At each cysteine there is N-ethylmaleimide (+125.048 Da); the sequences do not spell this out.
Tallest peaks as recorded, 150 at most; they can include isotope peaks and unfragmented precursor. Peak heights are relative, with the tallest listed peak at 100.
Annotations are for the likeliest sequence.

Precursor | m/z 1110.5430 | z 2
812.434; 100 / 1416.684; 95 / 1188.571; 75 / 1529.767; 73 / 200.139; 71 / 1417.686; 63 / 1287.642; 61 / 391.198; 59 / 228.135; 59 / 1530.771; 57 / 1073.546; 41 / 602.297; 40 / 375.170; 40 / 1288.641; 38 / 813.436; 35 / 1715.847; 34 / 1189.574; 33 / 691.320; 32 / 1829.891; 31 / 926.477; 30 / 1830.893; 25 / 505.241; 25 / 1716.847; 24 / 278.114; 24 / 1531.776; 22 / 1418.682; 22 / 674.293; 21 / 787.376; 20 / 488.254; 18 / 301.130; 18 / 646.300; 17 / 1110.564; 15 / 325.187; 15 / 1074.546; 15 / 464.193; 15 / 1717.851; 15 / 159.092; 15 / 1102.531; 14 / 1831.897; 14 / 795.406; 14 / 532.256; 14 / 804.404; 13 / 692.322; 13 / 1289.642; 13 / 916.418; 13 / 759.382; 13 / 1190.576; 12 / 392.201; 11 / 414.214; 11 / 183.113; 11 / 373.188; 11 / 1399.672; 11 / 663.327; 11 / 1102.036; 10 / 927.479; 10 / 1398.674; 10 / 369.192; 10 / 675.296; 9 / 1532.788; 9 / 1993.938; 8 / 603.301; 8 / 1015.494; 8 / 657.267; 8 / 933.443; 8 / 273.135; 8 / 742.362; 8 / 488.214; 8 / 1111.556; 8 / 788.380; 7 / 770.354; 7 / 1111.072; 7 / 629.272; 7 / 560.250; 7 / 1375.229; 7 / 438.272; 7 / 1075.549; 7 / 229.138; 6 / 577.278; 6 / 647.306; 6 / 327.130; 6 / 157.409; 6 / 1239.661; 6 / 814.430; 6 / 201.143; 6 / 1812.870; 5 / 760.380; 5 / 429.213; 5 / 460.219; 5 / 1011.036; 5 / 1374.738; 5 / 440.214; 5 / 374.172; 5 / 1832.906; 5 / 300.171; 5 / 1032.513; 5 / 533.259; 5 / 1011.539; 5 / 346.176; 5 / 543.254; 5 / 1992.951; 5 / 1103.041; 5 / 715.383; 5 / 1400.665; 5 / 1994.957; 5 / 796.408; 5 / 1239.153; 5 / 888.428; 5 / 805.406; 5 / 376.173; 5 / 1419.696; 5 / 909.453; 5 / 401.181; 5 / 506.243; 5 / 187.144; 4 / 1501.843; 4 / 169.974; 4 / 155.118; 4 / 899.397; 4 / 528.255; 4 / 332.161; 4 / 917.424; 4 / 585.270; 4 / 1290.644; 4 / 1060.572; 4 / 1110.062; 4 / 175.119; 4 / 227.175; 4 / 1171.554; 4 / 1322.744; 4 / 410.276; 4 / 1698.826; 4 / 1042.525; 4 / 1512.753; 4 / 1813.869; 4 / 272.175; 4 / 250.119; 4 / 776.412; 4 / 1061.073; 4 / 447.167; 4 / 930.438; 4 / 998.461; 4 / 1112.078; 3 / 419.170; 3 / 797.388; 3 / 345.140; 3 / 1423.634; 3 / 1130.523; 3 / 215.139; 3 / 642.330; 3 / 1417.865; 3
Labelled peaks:
159.09: Imm-W
200.14: a2
201.14: a2 isotope
228.14: b2
229.14: b2 isotope
250.12: int. YN-CO
272.18: int. WL-CO
273.14: int. NW-CO
278.11: int. YN
300.17: int. WL
301.13: int. NW
325.19: int. NPL
373.19: b3-H2O
374.17: b3-NH3
375.17: y2
376.17: y2 isotope
391.20: b3
392.20: b3 isotope
414.21: int. NWL
429.21: int. WLE
438.27: int. PLNL
464.19: int. YNW
488.21: b4-NH3
488.25: y3
505.24: b4
506.24: b4 isotope
543.25: int. NWLE
577.28: int. LYNW
585.27: y4-NH3
602.30: y4
603.30: y4 isotope
663.33: a5
674.29: b5-NH3
675.30: b5-NH3 isotope
691.32: b5
692.32: b5 isotope
715.38: y5
776.41: a6
787.38: b6-NH3
788.38: b6-NH3 isotope
795.41: y6-NH3
796.41: y6-NH3 isotope
804.40: b6
805.41: b6 isotope
812.43: y6
813.44: y6 isotope
909.45: y7-NH3
916.42: b7-NH3
917.42: b7-NH3 isotope
926.48: y7
927.48: y7 isotope
933.44: b7
1015.49: b8-NH3
1032.51: b8
1073.55: y8
1074.55: y8 isotope
1075.55: y8 2nd isotope
1102.04: precursor-NH3^2+
1102.53: precursor-NH3^2+ isotope
1103.04: precursor-NH3^2+ 2nd isotope
1130.52: b9-NH3
1171.55: y9-NH3
1188.57: y9
1189.57: y9 isotope
1190.58: y9 2nd isotope
1287.64: y10
1288.64: y10 isotope
1289.64: y10 2nd isotope
1290.64: y10 3rd isotope
1398.67: y11-H2O
1399.67: y11-H2O isotope
1400.67: y11-H2O 2nd isotope
1416.68: y11
1417.69: y11 isotope
1418.68: y11 2nd isotope
1419.70: y11 3rd isotope
1512.75: y12-NH3
1529.77: y12
1530.77: y12 isotope
1531.78: y12 2nd isotope
1532.79: y12 3rd isotope
1698.83: y13-NH3
1715.85: y13
1716.85: y13 isotope
1717.85: y13 2nd isotope
1812.87: y14-NH3
1813.87: y14-NH3 isotope
1829.89: y14
1830.89: y14 isotope
1831.90: y14 2nd isotope
1832.91: y14 3rd isotope
1992.95: y15
1993.94: y15 isotope
1994.96: y15 2nd isotope
Proposed peptides: {"NLYNWLEVDFNPLNLCK": "very strong, 99%"}
Mods: only the fixed ones; Molecular formula: C103H150N24O29S; Precursor error: -0.3 ppm; Matched intensity: 85%; Residues the ladder does not order: N1-L2, C16-K17

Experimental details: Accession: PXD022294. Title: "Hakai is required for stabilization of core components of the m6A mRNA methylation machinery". The sample originates from Drosophila melanogaster. Conditions of this sample: strain: S2R+; material: cells; genotype: control knockdown (lacZ dsRNA). Protease: trypsin. The instrument was Q Exactive Plus, and the fragmentation method was HCD.